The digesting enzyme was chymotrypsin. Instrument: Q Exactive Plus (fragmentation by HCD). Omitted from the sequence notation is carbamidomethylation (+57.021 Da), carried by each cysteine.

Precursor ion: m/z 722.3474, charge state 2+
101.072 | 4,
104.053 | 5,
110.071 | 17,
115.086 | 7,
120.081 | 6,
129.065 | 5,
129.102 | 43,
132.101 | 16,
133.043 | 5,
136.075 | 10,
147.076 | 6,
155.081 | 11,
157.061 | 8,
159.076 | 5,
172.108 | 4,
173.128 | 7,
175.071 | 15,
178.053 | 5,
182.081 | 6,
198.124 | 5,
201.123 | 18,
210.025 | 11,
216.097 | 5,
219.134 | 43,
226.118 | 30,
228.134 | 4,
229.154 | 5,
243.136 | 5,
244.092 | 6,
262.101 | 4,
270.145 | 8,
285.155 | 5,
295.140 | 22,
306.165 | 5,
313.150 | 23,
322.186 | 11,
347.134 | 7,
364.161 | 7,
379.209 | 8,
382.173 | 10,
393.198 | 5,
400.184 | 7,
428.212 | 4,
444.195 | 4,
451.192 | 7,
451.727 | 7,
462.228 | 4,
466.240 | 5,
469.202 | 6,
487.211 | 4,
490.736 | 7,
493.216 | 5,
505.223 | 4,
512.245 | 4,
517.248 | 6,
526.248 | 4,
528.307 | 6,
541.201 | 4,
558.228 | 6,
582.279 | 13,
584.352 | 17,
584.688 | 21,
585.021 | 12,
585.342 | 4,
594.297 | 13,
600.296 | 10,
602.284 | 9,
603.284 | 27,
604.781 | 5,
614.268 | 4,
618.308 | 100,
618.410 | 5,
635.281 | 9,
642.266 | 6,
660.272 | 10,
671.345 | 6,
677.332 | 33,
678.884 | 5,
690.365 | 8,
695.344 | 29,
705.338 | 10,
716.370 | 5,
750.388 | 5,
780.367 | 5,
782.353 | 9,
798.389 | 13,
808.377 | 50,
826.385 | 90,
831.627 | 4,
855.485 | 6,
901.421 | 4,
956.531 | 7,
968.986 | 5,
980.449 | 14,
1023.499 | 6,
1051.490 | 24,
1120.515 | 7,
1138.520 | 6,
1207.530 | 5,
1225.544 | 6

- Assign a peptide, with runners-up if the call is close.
  ALHGSQTMPGASSSL, firm

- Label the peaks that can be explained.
  101.072: Q immonium, 104.053: M immonium, 110.071: H immonium, 129.065: internal GA, 132.101: y_1, 147.076: internal SS-CO, 155.081: internal PG, 157.061: internal SS-H2O, 159.076: internal AS, 175.071: internal SS, 201.123: y_2-H2O, 216.097: internal SQ, 219.134: y_2, 226.118: internal PGA, 244.092: internal SSS-H2O, 262.101: internal SSS, 306.165: y_3, 313.150: internal PGAS, 322.186: b_3, 379.209: b_4, 393.198: y_4, 400.184: internal PGASS, 462.228: b_9 2+, 466.240: b_5, 487.211: internal PGASSS, 490.736: b_10 2+, 517.248: b_11-H2O 2+, 526.248: b_11 2+, 594.297: b_6, 600.296: y_7-H2O, 618.308: y_7, 677.332: b_7-H2O, 695.344: b_7, 798.389: a_8, 808.377: b_8-H2O, 826.385: b_8, 980.449: b_10, 1023.499: a_11, 1051.490: b_11, 1120.515: b_12-H2O, 1138.520: b_12, 1207.530: b_13-H2O, 1225.544: b_13

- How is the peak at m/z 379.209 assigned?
  m/z 379.209 represents b_4, namely the first 4 residues (ALHG), charge 1+.

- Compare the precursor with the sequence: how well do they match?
  Taking 722.3485 as the calculated m/z, the error equals -1.5 ppm.